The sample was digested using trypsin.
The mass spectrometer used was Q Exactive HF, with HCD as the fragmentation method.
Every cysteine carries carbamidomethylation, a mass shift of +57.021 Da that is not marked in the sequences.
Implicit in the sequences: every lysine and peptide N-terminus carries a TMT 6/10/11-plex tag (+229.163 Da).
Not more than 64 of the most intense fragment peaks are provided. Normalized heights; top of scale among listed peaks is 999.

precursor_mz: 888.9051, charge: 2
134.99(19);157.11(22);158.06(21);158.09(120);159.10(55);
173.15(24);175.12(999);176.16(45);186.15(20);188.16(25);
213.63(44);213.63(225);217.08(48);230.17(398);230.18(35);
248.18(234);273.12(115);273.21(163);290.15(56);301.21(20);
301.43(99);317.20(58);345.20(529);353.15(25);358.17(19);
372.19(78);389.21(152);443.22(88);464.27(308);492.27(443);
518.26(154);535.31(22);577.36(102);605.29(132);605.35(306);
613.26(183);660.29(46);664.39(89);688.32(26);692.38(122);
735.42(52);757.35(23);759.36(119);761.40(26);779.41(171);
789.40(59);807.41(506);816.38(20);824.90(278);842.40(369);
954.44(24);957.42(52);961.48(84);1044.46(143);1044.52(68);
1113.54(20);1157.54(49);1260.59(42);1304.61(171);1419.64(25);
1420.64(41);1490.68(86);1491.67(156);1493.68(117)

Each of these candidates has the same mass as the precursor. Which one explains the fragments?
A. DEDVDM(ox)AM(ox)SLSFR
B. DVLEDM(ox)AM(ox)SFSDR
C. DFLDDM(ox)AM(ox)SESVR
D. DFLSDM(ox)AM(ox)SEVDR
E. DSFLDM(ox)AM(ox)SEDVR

D.

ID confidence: almost certain, 99%
What each peak is:
- 175.12: y1
- 345.20: b1
- 807.41: b5
- 492.27: b2
- 230.17: tag ion
- 464.27: a2
- 605.35: b3
- 779.41: a5
- 518.26: y4
- 389.21: y3
- 605.29: y5
- 692.38: b4
- 158.09: y1-NH3
- 759.36: y7-CH4SO
- 273.12: y2-NH3
- 577.36: a3
- 664.39: a4
- 961.48: b7-CH4SO
- 372.19: y3-NH3
- 789.40: b5-H2O
- 317.20: a1
- 290.15: y2
- 217.08: internal-SE
- 688.32: y6-CH4SO
- 954.44: b6
- 157.11: y1-H2O